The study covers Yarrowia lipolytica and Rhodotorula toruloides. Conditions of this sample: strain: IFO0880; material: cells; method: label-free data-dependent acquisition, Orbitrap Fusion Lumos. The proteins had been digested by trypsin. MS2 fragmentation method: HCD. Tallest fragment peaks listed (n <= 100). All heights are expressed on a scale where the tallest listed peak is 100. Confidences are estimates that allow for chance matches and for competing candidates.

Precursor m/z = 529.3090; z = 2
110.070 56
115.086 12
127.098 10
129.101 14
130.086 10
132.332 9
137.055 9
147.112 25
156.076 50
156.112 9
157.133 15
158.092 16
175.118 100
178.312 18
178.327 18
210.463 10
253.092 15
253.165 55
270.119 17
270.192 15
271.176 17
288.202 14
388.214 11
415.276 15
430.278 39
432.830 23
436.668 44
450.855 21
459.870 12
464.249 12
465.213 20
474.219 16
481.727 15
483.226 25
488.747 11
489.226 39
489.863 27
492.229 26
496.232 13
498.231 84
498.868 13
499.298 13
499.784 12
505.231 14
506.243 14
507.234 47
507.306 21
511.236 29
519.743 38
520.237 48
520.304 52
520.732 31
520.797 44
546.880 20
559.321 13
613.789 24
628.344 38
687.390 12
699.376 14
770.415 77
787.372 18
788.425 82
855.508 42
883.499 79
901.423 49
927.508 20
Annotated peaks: 175.118 y1, 288.202 y2, 430.278 y4, 559.321 y5, 788.425 y7, 270.192 b2, 499.298 b4, 628.344 b5, 699.376 b6, 770.415 b7, 883.499 b8, 158.092 y1-NH3, 271.176 y2-NH3, 927.508 y8-NH3, 464.249 y8-NH3++, 253.165 b2-NH3, 855.508 a8, 520.304 p-H2O++, 520.797 p-NH3++
Peptide: IRTQEAAIR, probability 0.99
Elemental formula: C44H80N16O14; Error: -0.5 ppm; Observed mass: 1056.603 Da